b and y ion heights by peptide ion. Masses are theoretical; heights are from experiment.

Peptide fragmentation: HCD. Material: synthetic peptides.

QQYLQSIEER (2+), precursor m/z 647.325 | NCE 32
175.119 | 20% (y1)
257.124 | 25% (b2)
304.162 | 36% (y2)
381.193 | 1% (y6^2)
420.188 | 10% (b3)
433.204 | 25% (y3)
437.735 | 2% (y7^2)
519.267 | 2% (y8^2)
533.272 | 2% (b4)
546.288 | 17% (y4)
633.320 | 100% (y5)
761.379 | 93% (y6)
874.463 | 58% (y7)
1037.526 | 83% (y8)
1165.585 | 3% (y9)

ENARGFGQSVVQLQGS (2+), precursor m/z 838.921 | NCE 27
291.130 | 35% (y3)
404.214 | 26% (y4)
471.231 | 12% (b4)
474.220 | 31% (b9^2)
523.754 | 17% (b10^2)
532.273 | 19% (y5)
573.289 | 26% (b11^2)
631.341 | 13% (y6)
637.318 | 44% (b12^2)
675.321 | 14% (b6)
693.860 | 45% (b13^2)
730.409 | 26% (y7)
786.400 | 23% (b15^2)
860.401 | 19% (b8)
947.433 | 15% (b9)
1046.501 | 65% (b10)
1145.570 | 100% (b11)
1273.628 | 59% (b12)
1386.712 | 49% (b13)

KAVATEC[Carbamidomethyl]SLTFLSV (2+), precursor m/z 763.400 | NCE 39
118.086 | 45% (y1)
200.139 | 9% (b2)
205.118 | 100% (y2)
299.208 | 25% (b3)
370.245 | 15% (b4)
471.293 | 23% (b5)
531.268 | 13% (b10^2)
600.335 | 28% (b6)
760.366 | 17% (b7)
847.398 | 45% (b8)
960.482 | 19% (b9)
1061.530 | 28% (b10)
1208.598 | 19% (b11)

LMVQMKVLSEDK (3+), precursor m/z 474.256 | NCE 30
147.113 | 41% (y1)
245.132 | 23% (b2)
262.140 | 29% (y2)
391.182 | 3% (y3)
475.255 | 9% (y8^2)
478.214 | 27% (y4)
539.284 | 16% (y9^2)
580.314 | 11% (b10^2)
588.818 | 100% (y10^2)
591.298 | 26% (y5)
654.339 | 70% (y11^2)
690.367 | 28% (y6)
818.462 | 22% (y7)
830.463 | 5% (b7)
949.502 | 42% (y8)
1077.561 | 14% (y9)

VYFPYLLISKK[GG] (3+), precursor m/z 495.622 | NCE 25
263.139 | 33% (b2)
295.187 | 12% (y4^2)
351.729 | 12% (y5^2)
389.251 | 9% (y2)
410.207 | 10% (b3)
476.283 | 78% (y3)
489.803 | 1% (y7^2)
507.260 | 7% (b4)
538.329 | 62% (y8^2)
589.367 | 92% (y4)
611.863 | 100% (y9^2)
612.855 | 12% (b10^2)
670.324 | 27% (b5)
693.395 | 6% (y10^2)
702.451 | 57% (y5)
783.408 | 52% (b6)
815.535 | 14% (y6)
896.492 | 19% (b7)
978.598 | 9% (y7)
1075.651 | 8% (y8)

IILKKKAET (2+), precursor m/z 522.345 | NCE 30
120.066 | 21% (y1)
227.175 | 68% (b2)
340.259 | 8% (b3)
352.719 | 7% (y6^2)
409.261 | 75% (y7^2)
448.240 | 15% (y4)
462.816 | 57% (b8^2)
465.803 | 54% (y8^2)
576.335 | 24% (y5)
596.449 | 6% (b5)
704.430 | 35% (y6)
795.581 | 6% (b7)
817.514 | 100% (y7)
924.624 | 3% (b8)
930.598 | 8% (y8)

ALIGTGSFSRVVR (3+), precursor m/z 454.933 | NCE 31
175.119 | 10% (y1)
185.128 | 16% (b2)
454.259 | 7% (y8^2)
495.772 | 2% (b10^2)
504.783 | 12% (y9^2)
533.294 | 100% (y10^2)
589.836 | 98% (y11^2)
646.378 | 3% (y12^2)

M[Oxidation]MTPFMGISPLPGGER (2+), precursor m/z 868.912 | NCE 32
175.119 | 11% (y1)
279.083 | 54% (b2)
304.162 | 2% (y2)
361.183 | 3% (y3)
380.131 | 29% (b3)
418.204 | 6% (y4)
515.257 | 65% (y5)
624.252 | 6% (b5)
628.341 | 3% (y6)
679.350 | 12% (y13^2)
725.394 | 56% (y7)
729.874 | 8% (y14^2)
755.292 | 2% (b6)
795.394 | 3% (y15^2)
812.426 | 91% (y8)
925.510 | 18% (y9)
982.532 | 97% (y10)
1113.572 | 50% (y11)
1222.567 | 2% (b11)
1260.641 | 18% (y12)
1357.693 | 100% (y13)
1458.741 | 23% (y14)

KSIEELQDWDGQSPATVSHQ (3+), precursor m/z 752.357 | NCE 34
147.076 | 56% (y1)
186.087 | 10% (y3^2)
216.134 | 6% (b2)
284.135 | 56% (y2)
329.218 | 10% (b3)
370.190 | 37% (y7^2)
371.167 | 68% (y3)
413.706 | 11% (y8^2)
458.261 | 14% (b4)
470.236 | 26% (y4)
571.283 | 43% (y5)
587.304 | 28% (b5)
642.321 | 30% (y6)
700.388 | 30% (b6)
739.373 | 100% (y7)
826.405 | 45% (y8)
828.446 | 27% (b7)
943.473 | 64% (b8)
1011.485 | 12% (y10)
1126.512 | 8% (y11)
1129.552 | 9% (b9)
1244.579 | 8% (b10)

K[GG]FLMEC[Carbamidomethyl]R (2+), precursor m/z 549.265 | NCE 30
175.119 | 7% (y1)
335.150 | 20% (y2)
390.214 | 13% (b2)
464.192 | 18% (y3)
503.298 | 16% (b3)
595.233 | 46% (y4)
634.338 | 3% (b4)
708.317 | 100% (y5)
763.381 | 3% (b5)
855.385 | 44% (y6)